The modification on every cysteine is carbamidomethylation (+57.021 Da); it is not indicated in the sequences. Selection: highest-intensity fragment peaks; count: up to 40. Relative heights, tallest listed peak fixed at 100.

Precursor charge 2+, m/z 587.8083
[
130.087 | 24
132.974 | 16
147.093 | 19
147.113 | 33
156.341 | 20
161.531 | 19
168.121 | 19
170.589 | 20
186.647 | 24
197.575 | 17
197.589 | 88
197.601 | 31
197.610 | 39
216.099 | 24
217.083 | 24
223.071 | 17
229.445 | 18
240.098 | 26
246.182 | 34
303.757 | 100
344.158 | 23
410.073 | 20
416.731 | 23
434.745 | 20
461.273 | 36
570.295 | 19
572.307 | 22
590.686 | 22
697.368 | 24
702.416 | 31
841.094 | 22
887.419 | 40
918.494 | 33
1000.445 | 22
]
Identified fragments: 147.113: y1+ +K; 246.182: y2+ +V; 461.273: y4+ +SQ; 702.416: y6+ +LQ; 918.494: y8+ +SE; 344.158: b3+ +QQS; 130.087: y1-NH3+; 572.307: y5-NH3+; 240.098: b2-NH3+
Top hit: QQSELQSQVK [99%]
Mods: none
Calculated monoisotopic mass: 1173.5990 Da
Backbone bonds with an ion: 6 of 9
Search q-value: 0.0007
Species: Equus caballus
Neutral mass: 1173.602 Da

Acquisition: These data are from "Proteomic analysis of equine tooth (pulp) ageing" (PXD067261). Organism of origin: Equus caballus. The digesting enzyme was trypsin. MS instrument: Q Exactive HF.